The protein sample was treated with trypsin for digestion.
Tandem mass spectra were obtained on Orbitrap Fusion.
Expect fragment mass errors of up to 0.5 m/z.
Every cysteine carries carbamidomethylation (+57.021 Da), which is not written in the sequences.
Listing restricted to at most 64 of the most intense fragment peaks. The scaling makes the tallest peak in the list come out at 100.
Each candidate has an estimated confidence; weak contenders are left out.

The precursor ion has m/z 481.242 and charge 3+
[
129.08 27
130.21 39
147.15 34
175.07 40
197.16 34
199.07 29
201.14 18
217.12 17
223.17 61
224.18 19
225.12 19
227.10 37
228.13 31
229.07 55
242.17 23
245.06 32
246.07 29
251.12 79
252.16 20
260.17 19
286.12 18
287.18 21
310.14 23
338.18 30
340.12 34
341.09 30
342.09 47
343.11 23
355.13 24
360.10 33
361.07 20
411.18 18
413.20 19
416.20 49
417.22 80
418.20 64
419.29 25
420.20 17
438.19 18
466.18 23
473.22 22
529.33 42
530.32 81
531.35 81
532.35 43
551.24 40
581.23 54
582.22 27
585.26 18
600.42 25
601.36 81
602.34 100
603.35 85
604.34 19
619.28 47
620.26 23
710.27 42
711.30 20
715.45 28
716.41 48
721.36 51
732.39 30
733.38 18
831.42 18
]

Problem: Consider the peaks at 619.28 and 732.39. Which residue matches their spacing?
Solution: It works out to 113.11, which fits leucine or isoleucine (L/I) (residue mass 113.08).

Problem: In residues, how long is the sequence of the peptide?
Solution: Its length is 12 residues.

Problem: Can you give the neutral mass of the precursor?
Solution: It is 1440.704 Da, since (m/z − 1.00728) × 3 gives that value.

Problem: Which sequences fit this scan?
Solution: HISQDELNNMLK (almost certain)

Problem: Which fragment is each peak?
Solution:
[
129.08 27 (y(1)-H2O)
130.21 39 (?)
147.15 34 (y(1))
175.07 40 (?)
197.16 34 (?)
199.07 29 (?)
201.14 18 (?)
217.12 17 (?)
223.17 61 (a(2))
224.18 19 (?)
225.12 19 (?)
227.10 37 (?)
228.13 31 (?)
229.07 55 (?)
242.17 23 (y(2)-H2O)
245.06 32 (?)
246.07 29 (?)
251.12 79 (b(2))
252.16 20 (?)
260.17 19 (y(2))
286.12 18 (?)
287.18 21 (?)
310.14 23 (a(3) or y(5) 2+)
338.18 30 (b(3))
340.12 34 (?)
341.09 30 (?)
342.09 47 (?)
343.11 23 (?)
355.13 24 (?)
360.10 33 (?)
361.07 20 (?)
411.18 18 (?)
413.20 19 (?)
416.20 49 (?)
417.22 80 (?)
418.20 64 (?)
419.29 25 (?)
420.20 17 (?)
438.19 18 (a(4))
466.18 23 (b(4))
473.22 22 (?)
529.33 42 (?)
530.32 81 (?)
531.35 81 (?)
532.35 43 (?)
551.24 40 (?)
581.23 54 (b(5))
582.22 27 (b(5) iso1)
585.26 18 (?)
600.42 25 (?)
601.36 81 (?)
602.34 100 (?)
603.35 85 (?)
604.34 19 (?)
619.28 47 (y(5))
620.26 23 (y(5) iso1)
710.27 42 (b(6))
711.30 20 (b(6) iso1)
715.45 28 (?)
716.41 48 (?)
721.36 51 (?)
732.39 30 (y(6))
733.38 18 (y(6) iso1)
831.42 18 (?)
]